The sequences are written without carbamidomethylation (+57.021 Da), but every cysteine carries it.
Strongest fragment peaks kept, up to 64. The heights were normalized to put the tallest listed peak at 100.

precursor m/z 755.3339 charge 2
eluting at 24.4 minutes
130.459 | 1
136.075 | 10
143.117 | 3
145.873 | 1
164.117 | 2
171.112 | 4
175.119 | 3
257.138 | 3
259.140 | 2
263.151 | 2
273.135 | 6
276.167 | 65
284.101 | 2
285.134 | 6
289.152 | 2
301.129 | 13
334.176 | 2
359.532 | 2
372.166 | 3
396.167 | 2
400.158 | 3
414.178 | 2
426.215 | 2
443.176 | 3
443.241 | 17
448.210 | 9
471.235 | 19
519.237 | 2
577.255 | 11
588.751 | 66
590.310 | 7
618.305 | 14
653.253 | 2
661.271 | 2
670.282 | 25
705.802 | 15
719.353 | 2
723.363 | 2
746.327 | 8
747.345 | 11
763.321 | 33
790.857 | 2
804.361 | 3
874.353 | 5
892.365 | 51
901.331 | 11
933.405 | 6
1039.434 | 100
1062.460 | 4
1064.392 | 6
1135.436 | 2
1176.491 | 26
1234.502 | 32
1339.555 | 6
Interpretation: VAYHFEGEEGDTR
How sure: 0.99
Mods: none; Elemental formula: C65H92N18O24; Precursor error: +0.0 ppm; Intensity explained: 93%; Protein match: Acetate--CoA ligase (acsA2, A0A0D8FRT3); Residues: 97-109; Observed mass: 1508.653 Da; Order not fixed by the main ion series: G10-D11
Peak assignments:
1039.434  y9
588.751  y10++
276.167  y2
892.365  y8
763.321  y7
1234.502  b11
1176.491  y10
670.282  y11++
471.235  b4
443.241  a4
705.802  y12++
618.305  b5
301.129  internal YH
747.345  b6
577.255  y5
136.075  immonium Y
448.210  y4
746.327  precursor-H2O++
590.310  a5
933.405  b8
1339.555  y11
273.135  internal YH-CO
285.134  internal HF
874.353  y8-H2O
171.112  b2
1062.460  b9
175.119  y1
372.166  internal AYH
143.117  a2
257.138  internal HF-CO
804.361  b7
519.237  internal AYHF
719.353  a6
259.140  y2-NH3
661.271  y11-H2O++
334.176  b3
396.167  internal HFE-H2O
414.178  internal HFE

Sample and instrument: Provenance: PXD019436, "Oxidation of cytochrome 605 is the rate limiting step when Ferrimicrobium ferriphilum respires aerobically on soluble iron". Sampled organism(s): Ferrimicrobium acidiphilum DSM 19497. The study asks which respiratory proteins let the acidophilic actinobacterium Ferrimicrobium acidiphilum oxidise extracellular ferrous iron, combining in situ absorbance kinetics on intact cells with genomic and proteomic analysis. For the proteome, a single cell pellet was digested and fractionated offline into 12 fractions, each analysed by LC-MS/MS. Conditions of this sample: strain: DSM 19497; material: cells. Enzymatic digestion was performed using trypsin. The spectra come from Orbitrap Fusion, and fragmentation was by HCD.